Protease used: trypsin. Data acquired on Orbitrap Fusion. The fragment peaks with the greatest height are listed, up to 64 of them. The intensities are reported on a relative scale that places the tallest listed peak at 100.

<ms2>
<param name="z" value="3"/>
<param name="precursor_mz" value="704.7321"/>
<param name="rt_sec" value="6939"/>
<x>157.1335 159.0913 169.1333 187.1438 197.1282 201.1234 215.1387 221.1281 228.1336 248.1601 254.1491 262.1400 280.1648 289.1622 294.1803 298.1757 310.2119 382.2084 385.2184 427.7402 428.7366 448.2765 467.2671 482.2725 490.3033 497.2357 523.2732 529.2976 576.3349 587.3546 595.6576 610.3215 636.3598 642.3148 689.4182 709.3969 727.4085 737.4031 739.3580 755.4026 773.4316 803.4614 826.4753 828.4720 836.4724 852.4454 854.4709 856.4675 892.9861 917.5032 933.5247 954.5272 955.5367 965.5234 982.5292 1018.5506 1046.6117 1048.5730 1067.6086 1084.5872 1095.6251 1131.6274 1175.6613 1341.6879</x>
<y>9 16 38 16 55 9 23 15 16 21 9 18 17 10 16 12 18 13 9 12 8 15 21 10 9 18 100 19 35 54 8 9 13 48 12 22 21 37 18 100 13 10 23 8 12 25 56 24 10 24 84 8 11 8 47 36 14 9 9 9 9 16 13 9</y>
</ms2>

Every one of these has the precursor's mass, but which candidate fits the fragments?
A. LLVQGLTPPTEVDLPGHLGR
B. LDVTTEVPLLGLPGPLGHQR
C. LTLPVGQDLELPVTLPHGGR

LTLPVGQDLELPVTLPHGGR, option C. Matched fragment ions of the b and y series: 2 for A, 0 for B and 12 for C.

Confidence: 0.99
What each peak is:
ion	m/z
a2	187.1438
b2-H2O	197.1282
b2	215.1387
int(PVG)	254.1491
y5^2+	262.1400
int(PVT-H2O)	280.1648
y3	289.1622
int(PVT)	298.1757
b3-H2O	310.2119
int(PVGQ)	382.2084
y9^2+	467.2671
int(PVGQD)	497.2357
y5	523.2732
y17^3+	595.6576
int(PVGQDL)	610.3215
y6	636.3598
y7	737.4031
y8	836.4724
y17^2+	892.9861
y9	933.5247
y10	1046.6117
b10-H2O	1048.5730
y11	1175.6613
Looks chimeric with: LRPDVEFVEEQWPPVFK, 3+, precursor 705.71. Ions: y2 294.1803, b4 482.2725, y4 490.3033, y5 587.3546, y6 773.4316